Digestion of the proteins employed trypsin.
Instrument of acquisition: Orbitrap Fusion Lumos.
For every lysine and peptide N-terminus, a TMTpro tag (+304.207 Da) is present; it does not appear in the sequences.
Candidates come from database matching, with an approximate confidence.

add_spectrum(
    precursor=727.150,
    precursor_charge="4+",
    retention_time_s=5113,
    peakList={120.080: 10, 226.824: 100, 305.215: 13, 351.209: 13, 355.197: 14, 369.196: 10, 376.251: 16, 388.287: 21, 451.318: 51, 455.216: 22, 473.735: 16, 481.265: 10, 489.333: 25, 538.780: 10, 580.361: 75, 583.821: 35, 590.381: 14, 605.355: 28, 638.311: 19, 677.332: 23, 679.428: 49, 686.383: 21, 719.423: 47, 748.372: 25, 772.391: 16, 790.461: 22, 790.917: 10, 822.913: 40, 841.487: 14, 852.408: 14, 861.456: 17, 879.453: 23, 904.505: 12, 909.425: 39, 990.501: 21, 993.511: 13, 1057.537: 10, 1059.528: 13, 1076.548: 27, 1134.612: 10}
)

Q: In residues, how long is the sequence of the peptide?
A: Residues: 18.

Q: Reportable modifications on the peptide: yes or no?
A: Yes, it bears oxidation on M2.

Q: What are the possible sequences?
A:
1) AM[Oxidation]DVDGMGDKIIDQLVEK | 99%

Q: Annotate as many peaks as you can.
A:
mz,ion
451.318,y1
580.361,y2
679.428,y3
376.251,b1
638.311,b3
852.408,b5
909.425,b6
822.913,b10^2
879.453,b11^2
993.511,b13^2
1057.537,b14^2
605.355,internal GDK
305.215,cleaved tag

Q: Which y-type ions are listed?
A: y1, y2 and y3.

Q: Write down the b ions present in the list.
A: b1, b3, b5, b6, b10, b11, b13 and b14.

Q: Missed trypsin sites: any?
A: 1 skipped, after K10.

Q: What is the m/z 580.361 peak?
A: You are looking at y2 at m/z 580.361, which corresponds to the last 2 residues (EK), charge 1+.